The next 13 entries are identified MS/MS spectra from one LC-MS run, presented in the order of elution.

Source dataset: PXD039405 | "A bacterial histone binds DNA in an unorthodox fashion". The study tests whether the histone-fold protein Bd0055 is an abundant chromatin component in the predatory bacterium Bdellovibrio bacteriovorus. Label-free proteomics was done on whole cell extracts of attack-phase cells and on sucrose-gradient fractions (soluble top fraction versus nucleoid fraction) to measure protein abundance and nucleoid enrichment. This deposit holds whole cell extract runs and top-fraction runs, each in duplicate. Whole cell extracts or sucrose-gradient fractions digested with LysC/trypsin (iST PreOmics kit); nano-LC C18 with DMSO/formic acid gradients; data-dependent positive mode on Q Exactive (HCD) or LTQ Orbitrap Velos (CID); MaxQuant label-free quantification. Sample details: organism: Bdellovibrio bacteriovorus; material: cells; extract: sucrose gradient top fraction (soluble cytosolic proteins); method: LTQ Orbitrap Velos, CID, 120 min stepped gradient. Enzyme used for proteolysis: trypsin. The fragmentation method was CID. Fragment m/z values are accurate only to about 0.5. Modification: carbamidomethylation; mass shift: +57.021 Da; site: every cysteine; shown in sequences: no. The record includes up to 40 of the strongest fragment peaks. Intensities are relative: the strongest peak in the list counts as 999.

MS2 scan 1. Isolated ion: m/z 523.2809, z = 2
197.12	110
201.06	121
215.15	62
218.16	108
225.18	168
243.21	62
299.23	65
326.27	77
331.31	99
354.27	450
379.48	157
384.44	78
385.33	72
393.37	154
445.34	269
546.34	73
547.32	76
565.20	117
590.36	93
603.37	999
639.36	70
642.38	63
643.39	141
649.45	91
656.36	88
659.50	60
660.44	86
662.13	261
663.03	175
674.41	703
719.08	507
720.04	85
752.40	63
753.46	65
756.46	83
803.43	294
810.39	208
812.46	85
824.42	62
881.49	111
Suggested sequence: ELEASANIAK (0.99)
PTMs: none
Formula: C44H76N12O17
Intensity explained: 58%
Matched peaks: y_2 at 218.16, y_3 at 331.31, y_4 at 445.34, y_6 at 603.37, y_7 at 674.41, y_8 at 803.43, b_2 at 243.21, y_2-NH3 at 201.06, y_7-H2O at 656.36, y_8-H2O++ at 393.37, b_2-H2O at 225.18, b_3-H2O at 354.27, b_8-H2O at 810.39, b_9-H2O at 881.49, a_2 at 215.15

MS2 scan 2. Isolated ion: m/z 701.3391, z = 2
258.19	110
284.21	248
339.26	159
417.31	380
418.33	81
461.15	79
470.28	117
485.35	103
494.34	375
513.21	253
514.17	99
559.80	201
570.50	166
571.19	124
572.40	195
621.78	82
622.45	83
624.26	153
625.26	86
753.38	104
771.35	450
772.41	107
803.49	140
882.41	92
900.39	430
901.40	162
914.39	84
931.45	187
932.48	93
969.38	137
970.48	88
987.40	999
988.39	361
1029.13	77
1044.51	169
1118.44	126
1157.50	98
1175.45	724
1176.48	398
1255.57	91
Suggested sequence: LLGMSEEETQHK (0.99)
PTMs: none
Formula: C58H96N16O22S
Intensity explained: 69%
Matched peaks: y_4 at 513.21, y_6 at 771.35, y_7 at 900.39, y_8 at 987.40, y_8++ at 494.34, y_9++ at 559.80, y_10 at 1175.45, b_11 at 1255.57, y_5-H2O at 624.26, y_6-H2O at 753.38, y_7-H2O at 882.41, y_8-H2O at 969.38, y_10-H2O at 1157.50, y_2 or b_3 at 284.21, y_9 or b_10 at 1118.44, y_4 isotope at 514.17, y_6 isotope at 772.41, y_7 isotope at 901.40, y_8-H2O isotope at 970.48, y_8 isotope at 988.39, y_10 isotope at 1176.48

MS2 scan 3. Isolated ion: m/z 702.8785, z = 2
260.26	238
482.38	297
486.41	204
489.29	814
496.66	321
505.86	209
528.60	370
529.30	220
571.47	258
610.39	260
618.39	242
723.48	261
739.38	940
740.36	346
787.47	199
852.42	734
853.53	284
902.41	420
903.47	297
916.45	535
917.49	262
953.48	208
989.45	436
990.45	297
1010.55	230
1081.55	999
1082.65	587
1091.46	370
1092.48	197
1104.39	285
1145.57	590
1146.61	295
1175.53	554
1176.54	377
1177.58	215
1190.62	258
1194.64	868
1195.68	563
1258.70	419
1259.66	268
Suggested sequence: RM(ox)IEQIETGAIK (0.90)
PTMs: oxidation on M2
Formula: C59H105N17O20S
Intensity explained: 26%
Matched peaks: y_2 at 260.26, y_5 at 489.29, y_6 at 618.39, b_6 at 787.47, b_7 at 916.45, b_10 at 1145.57, b_11 at 1258.70, b_4-NH3 at 529.30, b_7 isotope at 917.49, b_10 isotope at 1146.61, b_11 isotope at 1259.66

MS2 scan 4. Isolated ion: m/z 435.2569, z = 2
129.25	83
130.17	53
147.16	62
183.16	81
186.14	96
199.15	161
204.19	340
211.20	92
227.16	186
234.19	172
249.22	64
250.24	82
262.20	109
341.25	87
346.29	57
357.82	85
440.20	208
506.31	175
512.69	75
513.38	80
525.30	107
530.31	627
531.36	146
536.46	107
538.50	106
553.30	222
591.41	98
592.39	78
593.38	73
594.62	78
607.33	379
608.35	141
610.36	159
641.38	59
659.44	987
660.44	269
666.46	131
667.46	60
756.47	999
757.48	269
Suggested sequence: LPENVIGK (0.99)
PTMs: none
Formula: C39H68N10O12
Intensity explained: 62%
Matched peaks: y_1 at 147.16, y_2 at 204.19, y_5 at 530.31, y_6 at 659.44, y_7 at 756.47, b_2 at 211.20, b_5 at 553.30, b_6 at 666.46, y_1-H2O at 129.25, y_2-H2O at 186.14, y_5-NH3 at 513.38, y_6-H2O at 641.38, a_2 at 183.16, y_5 isotope at 531.36, y_6 isotope at 660.44, b_6 isotope at 667.46, y_7 isotope at 757.48

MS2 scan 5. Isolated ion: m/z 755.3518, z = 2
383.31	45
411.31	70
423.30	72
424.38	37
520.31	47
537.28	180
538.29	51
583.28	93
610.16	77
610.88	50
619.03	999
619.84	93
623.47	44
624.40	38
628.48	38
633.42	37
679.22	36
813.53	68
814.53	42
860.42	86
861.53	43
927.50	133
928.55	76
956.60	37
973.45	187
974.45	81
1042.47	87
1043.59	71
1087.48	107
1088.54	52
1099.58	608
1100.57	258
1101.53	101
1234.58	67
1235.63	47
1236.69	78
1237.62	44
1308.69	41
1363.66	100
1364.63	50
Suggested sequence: TTAHGDNYINFEK (0.99)
PTMs: none
Formula: C66H96N18O23
Intensity explained: 88%
Matched peaks: y_3 at 423.30, y_4 at 537.28, y_6 at 813.53, y_7 at 927.50, y_8 at 1042.47, y_9 at 1099.58, y_10 at 1236.69, y_10++ at 619.03, b_4 at 411.31, b_6 at 583.28, b_8 at 860.42, b_9 at 973.45, b_10 at 1087.48, b_11 at 1234.58, b_12 at 1363.66, y_4-NH3 at 520.31, y_5-NH3 at 633.42, b_7-H2O at 679.22, b_9-NH3 at 956.60, a_4 at 383.31, y_4 isotope at 538.29, y_6 isotope at 814.53, b_8 isotope at 861.53, y_7 isotope at 928.55, b_9 isotope at 974.45, y_8 isotope at 1043.59, b_10 isotope at 1088.54, y_9 isotope at 1100.57, b_11 isotope at 1235.63, y_10 isotope at 1237.62, b_12 isotope at 1364.63

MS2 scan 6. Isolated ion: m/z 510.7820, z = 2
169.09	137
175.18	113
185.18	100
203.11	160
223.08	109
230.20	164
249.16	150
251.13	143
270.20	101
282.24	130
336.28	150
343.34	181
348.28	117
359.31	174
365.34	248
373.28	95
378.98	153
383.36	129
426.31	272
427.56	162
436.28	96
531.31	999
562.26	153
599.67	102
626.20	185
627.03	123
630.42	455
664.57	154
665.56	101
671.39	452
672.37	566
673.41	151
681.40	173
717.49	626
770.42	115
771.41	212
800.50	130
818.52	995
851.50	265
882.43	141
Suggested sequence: TTTSVGDVLK (0.99)
PTMs: none
Formula: C43H77N11O17
Intensity explained: 42%
Matched peaks: y_3 at 359.31, y_5 at 531.31, y_6 at 630.42, y_7 at 717.49, y_8 at 818.52, b_2 at 203.11, y_8-H2O at 800.50, b_2-H2O at 185.18, b_4-H2O at 373.28, a_2 at 175.18

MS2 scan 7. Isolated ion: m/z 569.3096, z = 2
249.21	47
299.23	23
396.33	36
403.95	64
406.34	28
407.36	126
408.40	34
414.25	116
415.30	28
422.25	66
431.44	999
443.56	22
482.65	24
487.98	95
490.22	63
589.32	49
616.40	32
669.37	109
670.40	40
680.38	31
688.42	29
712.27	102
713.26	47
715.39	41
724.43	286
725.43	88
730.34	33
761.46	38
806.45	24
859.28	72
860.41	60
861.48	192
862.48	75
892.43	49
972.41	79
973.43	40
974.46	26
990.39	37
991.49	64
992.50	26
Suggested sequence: YLHYALMVK (0.99)
PTMs: none
Formula: C55H84N12O12S
Intensity explained: 62%
Matched peaks: y_6 at 724.43, y_7 at 861.48, y_7++ at 431.44, y_8++ at 487.98, b_3 at 414.25, b_6 at 761.46, b_7 at 892.43, b_8 at 991.49, b_3-H2O at 396.33, a_2 at 249.21, b_3 isotope at 415.30, y_6 isotope at 725.43, y_7 isotope at 862.48, b_8 isotope at 992.50

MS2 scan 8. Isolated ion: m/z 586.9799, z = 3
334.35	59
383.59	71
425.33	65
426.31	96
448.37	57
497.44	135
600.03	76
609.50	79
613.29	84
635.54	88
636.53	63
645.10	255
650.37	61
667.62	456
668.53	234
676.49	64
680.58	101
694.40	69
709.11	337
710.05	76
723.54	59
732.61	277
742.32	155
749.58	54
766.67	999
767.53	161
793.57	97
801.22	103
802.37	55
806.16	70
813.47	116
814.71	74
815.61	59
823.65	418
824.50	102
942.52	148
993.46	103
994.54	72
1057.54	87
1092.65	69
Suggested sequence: ASHEGVLVAEVIAGHNR (0.99)
PTMs: none
Formula: C75H123N25O24
Intensity explained: 53%
Matched peaks: y_3 at 426.31, y_6++ at 334.35, y_7 at 766.67, y_8++ at 448.37, y_14++ at 732.61, y_15++ at 801.22, b_4 at 425.33, b_7 at 694.40, b_8 at 793.57, b_10 at 993.46, b_10++ at 497.44, b_11 at 1092.65, y_6-NH3 at 650.37, y_7-NH3 at 749.58, y_14-H2O++ at 723.54, b_7-H2O at 676.49, y_6 or b_14++ at 667.62, y_7 isotope at 767.53, b_10 isotope at 994.54

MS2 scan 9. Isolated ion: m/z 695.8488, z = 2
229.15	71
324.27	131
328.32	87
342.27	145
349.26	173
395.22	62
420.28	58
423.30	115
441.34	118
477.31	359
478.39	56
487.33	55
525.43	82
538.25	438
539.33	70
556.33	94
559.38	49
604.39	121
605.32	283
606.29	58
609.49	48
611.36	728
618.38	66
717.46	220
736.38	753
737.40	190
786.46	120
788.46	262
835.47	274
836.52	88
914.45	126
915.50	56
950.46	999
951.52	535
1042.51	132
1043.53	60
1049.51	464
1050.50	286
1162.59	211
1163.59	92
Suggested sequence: EVIVDVMQGASDK (0.99)
PTMs: none
Formula: C58H99N15O22S
Intensity explained: 79%
Matched peaks: y_3 at 349.26, y_4 at 420.28, y_5 at 477.31, y_6 at 605.32, y_7 at 736.38, y_8 at 835.47, y_9 at 950.46, y_10 at 1049.51, y_10++ at 525.43, y_11 at 1162.59, b_2 at 229.15, b_3 at 342.27, b_4 at 441.34, b_5 at 556.33, b_7 at 786.46, b_8 at 914.45, b_10 at 1042.51, b_3-H2O at 324.27, b_4-H2O at 423.30, b_5-H2O at 538.25, y_5 isotope at 478.39, y_6 isotope at 606.29, y_7 isotope at 737.40, y_8 isotope at 836.52, b_8 isotope at 915.50, y_9 isotope at 951.52, b_10 isotope at 1043.53, y_10 isotope at 1050.50, y_11 isotope at 1163.59

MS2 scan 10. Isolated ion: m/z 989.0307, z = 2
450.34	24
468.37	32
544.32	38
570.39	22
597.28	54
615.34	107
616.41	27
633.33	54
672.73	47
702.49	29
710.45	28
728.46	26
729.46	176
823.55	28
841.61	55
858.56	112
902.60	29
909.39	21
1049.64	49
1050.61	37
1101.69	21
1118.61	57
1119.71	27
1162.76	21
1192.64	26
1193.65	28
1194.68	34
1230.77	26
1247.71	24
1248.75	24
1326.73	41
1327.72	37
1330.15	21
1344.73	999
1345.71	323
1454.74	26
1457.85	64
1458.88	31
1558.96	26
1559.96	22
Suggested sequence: LFSATLPEFLEGQQQLR (0.99)
PTMs: none
Formula: C90H141N23O27
Intensity explained: 75%
Matched peaks: y_4 at 544.32, y_6 at 729.46, y_7 at 858.56, y_9 at 1118.61, y_10 at 1247.71, y_11 at 1344.73, y_12 at 1457.85, y_13 at 1558.96, b_6 at 633.33, b_10 at 1119.71, b_11 at 1248.75, y_11-H2O at 1326.73, a_7 at 702.49, b_6-H2O or y_10-H2O++ at 615.34, y_11 isotope at 1345.71, y_12 isotope at 1458.88, y_13 isotope at 1559.96

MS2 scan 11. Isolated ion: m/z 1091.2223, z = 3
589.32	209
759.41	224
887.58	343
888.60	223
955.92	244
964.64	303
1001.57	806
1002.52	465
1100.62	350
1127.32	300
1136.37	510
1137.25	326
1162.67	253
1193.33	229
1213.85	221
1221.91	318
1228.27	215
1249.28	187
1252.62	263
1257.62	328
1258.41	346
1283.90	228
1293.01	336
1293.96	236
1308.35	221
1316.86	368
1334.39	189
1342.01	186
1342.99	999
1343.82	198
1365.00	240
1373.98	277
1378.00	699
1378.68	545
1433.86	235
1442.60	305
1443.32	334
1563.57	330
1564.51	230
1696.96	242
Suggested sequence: LTQALLEYETIDGHEVDMLVNGAAVAEIEK (0.90)
PTMs: none
Formula: C143H231N35O50S
Intensity explained: 57%
Matched peaks: y_5 at 589.32, y_7 at 759.41, y_9 at 887.58, y_10 at 1001.57, y_11 at 1100.62, y_12 at 1213.85, y_24++ at 1316.86, b_10 at 1162.67, b_17++ at 964.64, b_20++ at 1136.37, b_21++ at 1193.33, b_22++ at 1221.91, b_24++ at 1293.01, b_25++ at 1342.01, b_26++ at 1378.00, b_27++ at 1442.60, b_29++ at 1563.57, b_20-H2O++ at 1127.32, b_24-H2O++ at 1283.90, b_17-H2O++ or b_17-NH3++ at 955.92, y_9 isotope at 888.60, y_10 isotope at 1002.52

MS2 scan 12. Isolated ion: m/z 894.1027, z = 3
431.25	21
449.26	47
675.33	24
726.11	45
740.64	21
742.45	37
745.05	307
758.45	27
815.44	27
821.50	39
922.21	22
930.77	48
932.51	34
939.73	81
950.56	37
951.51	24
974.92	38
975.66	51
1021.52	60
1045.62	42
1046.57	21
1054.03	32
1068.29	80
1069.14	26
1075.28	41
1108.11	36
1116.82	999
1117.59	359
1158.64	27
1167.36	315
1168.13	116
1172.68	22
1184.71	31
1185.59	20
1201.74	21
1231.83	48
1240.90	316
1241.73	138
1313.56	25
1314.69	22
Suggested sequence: SLFTPWALWQHEYAEPMAFEVK (0.99)
PTMs: none
Formula: C129H178N28O33S
Intensity explained: 67%
Matched peaks: y_7 at 821.50, y_8 at 950.56, y_9 at 1021.52, y_10 at 1184.71, y_11 at 1313.56, y_12++ at 726.11, y_15++ at 939.73, y_17++ at 1068.29, y_18++ at 1116.82, y_18+++ at 745.05, y_19++ at 1167.36, y_20++ at 1240.90, b_4 at 449.26, y_8-H2O at 932.51, b_4-H2O at 431.25, y_8 isotope at 951.51, y_10 isotope at 1185.59, y_11 isotope at 1314.69

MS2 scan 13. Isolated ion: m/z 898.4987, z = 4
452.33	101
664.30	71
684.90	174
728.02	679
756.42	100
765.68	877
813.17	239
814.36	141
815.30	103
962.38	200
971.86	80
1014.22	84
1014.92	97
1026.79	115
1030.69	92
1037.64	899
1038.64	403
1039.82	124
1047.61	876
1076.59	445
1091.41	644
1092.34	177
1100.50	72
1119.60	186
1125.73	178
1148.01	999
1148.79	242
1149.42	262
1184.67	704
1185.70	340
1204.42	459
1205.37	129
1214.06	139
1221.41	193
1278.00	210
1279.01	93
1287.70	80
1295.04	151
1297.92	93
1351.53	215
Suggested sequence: KPIGVLGLNPHAGEAGLIGQEELLFFPELVSFAK (0.90)
PTMs: none
Formula: C169H264N40O46
Intensity explained: 77%
Matched peaks: y_4 at 452.33, y_6 at 664.30, y_9 at 1037.64, y_10 at 1184.67, y_11 at 1297.92, b_16++ at 756.42, b_17++ at 813.17, b_20++ at 962.38, b_21++ at 1026.79, b_21+++ at 684.90, b_22++ at 1091.41, b_23++ at 1148.01, b_23+++ at 765.68, b_24++ at 1204.42, b_25++ at 1278.00, b_26++ at 1351.53, b_30+++ at 1047.61, b_31+++ at 1076.59, b_15++ or b_22+++ at 728.02, y_9 isotope at 1038.64, y_10 isotope at 1185.70